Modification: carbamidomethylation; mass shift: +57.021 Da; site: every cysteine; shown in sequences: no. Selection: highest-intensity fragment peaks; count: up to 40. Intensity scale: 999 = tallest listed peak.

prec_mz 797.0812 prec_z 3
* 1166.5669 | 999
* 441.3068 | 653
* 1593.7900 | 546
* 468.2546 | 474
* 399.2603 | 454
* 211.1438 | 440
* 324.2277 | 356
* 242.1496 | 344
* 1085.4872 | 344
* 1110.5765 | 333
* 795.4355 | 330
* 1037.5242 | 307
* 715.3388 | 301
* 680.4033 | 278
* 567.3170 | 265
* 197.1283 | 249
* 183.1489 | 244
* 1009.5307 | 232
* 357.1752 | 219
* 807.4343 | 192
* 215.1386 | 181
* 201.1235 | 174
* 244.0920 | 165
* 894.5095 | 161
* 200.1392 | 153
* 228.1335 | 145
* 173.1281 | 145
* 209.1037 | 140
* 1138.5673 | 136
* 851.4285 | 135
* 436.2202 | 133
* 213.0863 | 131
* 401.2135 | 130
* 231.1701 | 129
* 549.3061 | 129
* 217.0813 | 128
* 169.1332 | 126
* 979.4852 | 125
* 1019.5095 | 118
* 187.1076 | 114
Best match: LQVEHTVTEEITDVDLVHAQI, probability 0.99
Modifications: none | Mass error: +1.9 ppm | Measured neutral mass: 2388.222 Da | Cleavage: one end was not made by the enzyme | Stretches of unproven order: V3-V7, T8-E9, L16-V17, H18-I21
Fragment matches:
  468.2546 y4
  680.4033 y6
  795.4355 y7
  894.5095 y8
  1009.5307 y9
  1110.5765 y10
  1138.5673 y20^2+
  242.1496 b2
  807.4343 b7
  1037.5242 b9
  1166.5669 b10
  1019.5095 b9-H2O
  173.1281 internal TV-CO
  197.1283 internal IT-H2O
  200.1392 internal QV-CO
  201.1235 internal TV
  209.1037 internal HA
  215.1386 internal IT
  217.0813 internal TD
  228.1335 internal QV
  357.1752 internal QVE

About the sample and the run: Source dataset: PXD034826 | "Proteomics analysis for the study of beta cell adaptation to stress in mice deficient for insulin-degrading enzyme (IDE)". Sample organism: Mus musculus. The sample: strain: NOD; material: pancreatic islets. Protein digestion was performed with trypsin. Data acquired on timsTOF. Fragment m/z values are singly charged equivalents where a charge could be assigned, and as recorded otherwise.